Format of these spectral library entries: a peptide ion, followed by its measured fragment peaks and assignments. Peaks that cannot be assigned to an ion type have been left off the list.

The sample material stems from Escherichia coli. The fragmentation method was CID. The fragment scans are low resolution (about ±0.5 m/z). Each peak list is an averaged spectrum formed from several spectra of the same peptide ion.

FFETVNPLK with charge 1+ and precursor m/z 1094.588
MZ 357.30 INT 45 y3
MZ 424.20 INT 16 b3
MZ 454.30 INT 65 y4-NH3
MZ 471.30 INT 100 y4
MZ 472.30 INT 18 y4 iso1
MZ 525.30 INT 17 b4
MZ 570.40 INT 32 y5
MZ 606.30 INT 44 b5-H2O
MZ 624.20 INT 20 b5
MZ 671.40 INT 76 y6
MZ 672.60 INT 19 y6 iso1
MZ 720.20 INT 51 b6-H2O
MZ 738.30 INT 36 b6
MZ 782.40 INT 18 y7-H2O
MZ 800.40 INT 45 y7
MZ 801.40 INT 16 y7 iso1
MZ 930.40 INT 35 b8-H2O
MZ 931.40 INT 39 b8-NH3
MZ 948.40 INT 27 b8
MZ 1076.50 INT 81 p-H2O
Posterior probability: 99%